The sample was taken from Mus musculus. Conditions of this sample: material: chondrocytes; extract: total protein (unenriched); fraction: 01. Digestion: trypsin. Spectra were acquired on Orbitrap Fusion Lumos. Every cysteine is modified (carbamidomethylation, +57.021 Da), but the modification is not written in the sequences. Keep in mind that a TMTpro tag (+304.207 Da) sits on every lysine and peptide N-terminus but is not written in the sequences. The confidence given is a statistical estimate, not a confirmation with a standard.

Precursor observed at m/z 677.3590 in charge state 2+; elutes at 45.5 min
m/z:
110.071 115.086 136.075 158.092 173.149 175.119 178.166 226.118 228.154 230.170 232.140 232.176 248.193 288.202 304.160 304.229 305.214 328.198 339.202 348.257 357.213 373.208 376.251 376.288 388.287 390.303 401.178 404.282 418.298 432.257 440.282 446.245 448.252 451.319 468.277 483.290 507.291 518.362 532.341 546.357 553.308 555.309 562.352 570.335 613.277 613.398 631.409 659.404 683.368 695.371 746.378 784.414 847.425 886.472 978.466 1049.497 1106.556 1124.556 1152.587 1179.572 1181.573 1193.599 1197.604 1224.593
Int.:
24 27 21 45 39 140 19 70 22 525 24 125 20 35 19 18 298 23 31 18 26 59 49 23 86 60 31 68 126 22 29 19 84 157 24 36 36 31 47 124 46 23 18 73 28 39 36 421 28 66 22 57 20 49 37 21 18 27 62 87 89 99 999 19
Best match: AMTSLQNER, probability 90%
Mods: only the fixed ones
Elemental formula: C49[13C]7H97N15[15N]2O19S
Calculated monoisotopic mass: 1352.7043 Da
Share of listed intensity explained: 15%
Bond coverage: 6 of 8
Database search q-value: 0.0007
Protein: Golgb1 protein (Golgb1, B2RWW2)
Location: 2816-2824
Organism: Mus musculus
Measured neutral mass: 1352.703 Da
Fragment ions:
158.092,y1-17
175.119,y1
304.160,y2
305.214,tag ion
348.257,a1
376.251,b1
401.178,y3-17
507.291,b2
695.371,b4
746.378,y6
847.425,y7
978.466,y8